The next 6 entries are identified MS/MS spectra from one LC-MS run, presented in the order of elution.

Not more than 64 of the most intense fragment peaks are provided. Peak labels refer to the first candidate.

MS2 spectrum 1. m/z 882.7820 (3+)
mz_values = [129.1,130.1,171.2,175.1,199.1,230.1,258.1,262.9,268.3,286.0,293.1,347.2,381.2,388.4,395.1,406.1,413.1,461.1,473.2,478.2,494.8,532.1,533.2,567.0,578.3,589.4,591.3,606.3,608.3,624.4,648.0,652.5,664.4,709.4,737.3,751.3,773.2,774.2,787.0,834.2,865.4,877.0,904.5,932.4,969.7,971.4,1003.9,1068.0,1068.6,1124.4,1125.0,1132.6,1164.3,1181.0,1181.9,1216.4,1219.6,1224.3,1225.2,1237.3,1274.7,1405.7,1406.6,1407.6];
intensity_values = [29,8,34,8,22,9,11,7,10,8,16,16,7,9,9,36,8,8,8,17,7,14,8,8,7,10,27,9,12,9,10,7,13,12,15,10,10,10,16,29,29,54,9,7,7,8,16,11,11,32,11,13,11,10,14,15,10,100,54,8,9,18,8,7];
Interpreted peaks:
y1 175.1
y3 395.1
y4 532.1
y6 773.2
y10 1132.6
y10++ 567.0
y11 1219.6
y17++ 1003.9
y18++ 1068.0
y19++ 1124.4
y20++ 1181.0
y21++ 1224.3
b2 199.1
b3 286.0
b3-H2O 268.3
b4-H2O 381.2
a2 171.2
a3 258.1
b7-H2O or b20+++ 751.3
Top hit: VVSILQEREDKESSNSALQHYGR picked at isotope +1
Match probability: 98%
Explained intensity: 35%

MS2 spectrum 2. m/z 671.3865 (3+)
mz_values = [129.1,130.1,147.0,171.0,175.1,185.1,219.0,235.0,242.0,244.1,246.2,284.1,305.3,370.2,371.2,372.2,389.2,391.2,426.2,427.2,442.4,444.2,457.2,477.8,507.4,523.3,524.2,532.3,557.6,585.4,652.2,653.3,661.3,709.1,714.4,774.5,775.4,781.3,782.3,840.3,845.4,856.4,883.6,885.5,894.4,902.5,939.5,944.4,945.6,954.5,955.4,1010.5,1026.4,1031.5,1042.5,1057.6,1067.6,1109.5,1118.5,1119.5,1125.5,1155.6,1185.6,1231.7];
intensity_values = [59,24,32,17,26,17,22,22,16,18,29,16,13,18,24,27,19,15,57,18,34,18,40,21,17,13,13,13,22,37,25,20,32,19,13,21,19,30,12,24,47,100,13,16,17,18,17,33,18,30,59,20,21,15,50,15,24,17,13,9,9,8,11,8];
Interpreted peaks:
y1 147.0
y2 246.2
y6 714.4
y7 845.4
y8 944.4
y9 1057.6
y11 1185.6
y16++ 885.5
b2 242.0
b3 370.2
b8++ 442.4
b9 954.5
b9++ 477.8
b10 1067.6
y1-H2O 129.1
y4 or b4 457.2
y5 or b5 585.4
b8 or b16++ 883.6
y8 isotope 945.6
Top hit: KLQSQLQGAIVMEKPNVK picked at isotope +1
Match probability: 99%
Explained intensity: 33%

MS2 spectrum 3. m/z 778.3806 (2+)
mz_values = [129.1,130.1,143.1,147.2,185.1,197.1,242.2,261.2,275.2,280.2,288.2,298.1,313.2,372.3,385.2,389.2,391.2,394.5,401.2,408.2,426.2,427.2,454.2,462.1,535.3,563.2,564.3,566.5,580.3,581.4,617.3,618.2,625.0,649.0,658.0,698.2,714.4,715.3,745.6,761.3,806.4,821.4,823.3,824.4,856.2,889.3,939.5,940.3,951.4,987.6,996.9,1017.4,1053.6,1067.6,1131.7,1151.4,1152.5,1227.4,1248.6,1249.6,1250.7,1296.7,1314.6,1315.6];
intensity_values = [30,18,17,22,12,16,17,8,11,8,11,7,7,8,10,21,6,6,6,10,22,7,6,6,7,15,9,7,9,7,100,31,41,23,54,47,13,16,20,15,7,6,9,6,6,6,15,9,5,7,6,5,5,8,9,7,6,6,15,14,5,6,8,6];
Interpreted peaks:
y1 147.2
y3 275.2
y4 389.2
y6 617.3
y8 889.3
y9 1017.4
y12 1314.6
y12++ 658.0
b2 143.1
b3 242.2
b5 426.2
b9 939.5
y1-H2O 129.1
y4-NH3 372.3
y12-H2O 1296.7
y12-H2O++ 649.0
b5-H2O 408.2
b5 isotope 427.2
y6 isotope 618.2
b9 isotope 940.3
y12 isotope 1315.6
Top hit: AAVPSIQHC[Dioxidation]LDNGAK
Match probability: 85%
Explained intensity: 48%

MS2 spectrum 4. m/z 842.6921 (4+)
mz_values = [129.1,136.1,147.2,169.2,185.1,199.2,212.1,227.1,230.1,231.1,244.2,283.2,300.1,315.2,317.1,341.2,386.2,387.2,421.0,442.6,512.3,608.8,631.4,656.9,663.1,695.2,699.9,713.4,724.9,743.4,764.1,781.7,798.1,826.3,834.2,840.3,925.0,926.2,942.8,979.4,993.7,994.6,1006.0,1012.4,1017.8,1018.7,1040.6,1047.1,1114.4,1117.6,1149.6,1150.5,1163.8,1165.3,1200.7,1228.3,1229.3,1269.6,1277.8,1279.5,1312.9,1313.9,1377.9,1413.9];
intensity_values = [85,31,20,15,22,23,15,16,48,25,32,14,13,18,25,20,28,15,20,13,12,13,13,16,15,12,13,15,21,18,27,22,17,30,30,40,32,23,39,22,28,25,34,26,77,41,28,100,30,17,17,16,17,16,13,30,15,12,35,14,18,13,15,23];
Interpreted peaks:
y1 147.2
y3 315.2
y4 386.2
y16++ 925.0
y17++ 993.7
y19++ 1114.4
y19+++ 743.4
y20++ 1163.8
y21++ 1228.3
y22++ 1277.8
y27+++ 1017.8
b2 230.1
b3 317.1
y1-H2O 129.1
b2-H2O 212.1
b3-NH3 300.1
Top hit: TKSPEAQAVEVLQHLVQDTQQHIREDAPAK picked at isotope +1
Match probability: 90%
Explained intensity: 33%

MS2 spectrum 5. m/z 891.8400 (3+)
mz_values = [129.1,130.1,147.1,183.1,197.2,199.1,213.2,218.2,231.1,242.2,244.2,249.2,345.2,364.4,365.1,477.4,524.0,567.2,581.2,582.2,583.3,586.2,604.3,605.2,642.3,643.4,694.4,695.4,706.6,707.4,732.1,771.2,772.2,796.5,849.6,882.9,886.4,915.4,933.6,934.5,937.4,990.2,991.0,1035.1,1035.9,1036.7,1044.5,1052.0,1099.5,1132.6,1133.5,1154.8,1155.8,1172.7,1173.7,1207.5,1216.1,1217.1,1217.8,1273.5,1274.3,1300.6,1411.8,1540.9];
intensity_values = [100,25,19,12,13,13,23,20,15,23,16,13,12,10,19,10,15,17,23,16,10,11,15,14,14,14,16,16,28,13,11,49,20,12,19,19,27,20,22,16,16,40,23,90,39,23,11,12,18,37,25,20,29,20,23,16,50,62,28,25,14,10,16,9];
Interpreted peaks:
y1 147.1
y2 218.2
y3 365.1
y3++ 183.1
y5 581.2
y6 694.4
y10 1132.6
y18++ 1035.1
y20++ 1172.7
y21++ 1216.1
b2 242.2
b5 604.3
b11++ 642.3
b12 1411.8
b12++ 706.6
b13 1540.9
b13++ 771.2
b16++ 933.6
b17++ 990.2
b19+++ 732.1
b20++ 1154.8
y1-H2O 129.1
b7-H2O 796.5
b9 or y19++ 1099.5
y10 isotope 1133.5
Top hit: KISFKPLREALQEPDILITDFAK picked at isotope +1
Match probability: 99%
Explained intensity: 49%

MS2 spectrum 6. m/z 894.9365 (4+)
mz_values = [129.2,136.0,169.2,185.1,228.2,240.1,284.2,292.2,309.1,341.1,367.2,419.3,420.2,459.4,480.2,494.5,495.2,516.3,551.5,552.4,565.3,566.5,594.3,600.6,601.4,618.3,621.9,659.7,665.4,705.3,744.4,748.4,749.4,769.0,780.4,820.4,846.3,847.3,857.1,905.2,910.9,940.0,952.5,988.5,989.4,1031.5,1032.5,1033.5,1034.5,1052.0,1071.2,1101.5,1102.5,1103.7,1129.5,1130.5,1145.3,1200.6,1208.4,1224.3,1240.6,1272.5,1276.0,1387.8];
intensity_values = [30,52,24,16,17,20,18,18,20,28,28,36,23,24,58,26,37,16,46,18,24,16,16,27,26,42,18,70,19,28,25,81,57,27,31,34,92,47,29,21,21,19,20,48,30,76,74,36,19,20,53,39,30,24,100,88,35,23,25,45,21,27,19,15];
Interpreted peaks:
y3 419.3
y6 846.3
y8 1032.5
y9 1129.5
y9++ 565.3
b4 367.2
b5 480.2
b7 705.3
b8 820.4
b9++ 459.4
b10 988.5
b10++ 495.2
b11 1101.5
b11++ 551.5
b12 1200.6
y6-H3PO4 748.4
y9-H3PO4 1031.5
y9-H3PO4++ 516.3
y10-NH3 1240.6
y27-H3PO4++ or a14 1387.8
Y immonium 136.0
y6 isotope 847.3
b10 isotope 989.4
y8 isotope 1033.5
b11 isotope 1102.5
y9 isotope 1130.5
Top hit: ASHALPQDPAIVQSSLGSAPAASYQPSVPYS[Phospho]PFR
Match probability: 90%
Explained intensity: 54%

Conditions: The specimen is from Xenopus laevis. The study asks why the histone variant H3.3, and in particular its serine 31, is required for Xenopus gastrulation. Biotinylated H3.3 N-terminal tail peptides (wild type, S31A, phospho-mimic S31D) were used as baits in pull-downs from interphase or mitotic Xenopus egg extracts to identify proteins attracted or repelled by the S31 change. Recorded for this sample: material: egg extract; extract: biotinylated H3.3 N-terminal tail peptide pull-down, streptavidin beads. The proteins had been digested by trypsin. Recorded with HCD fragmentation (instrument: Orbitrap Fusion). MS2 resolution: low (0.5 m/z tolerance).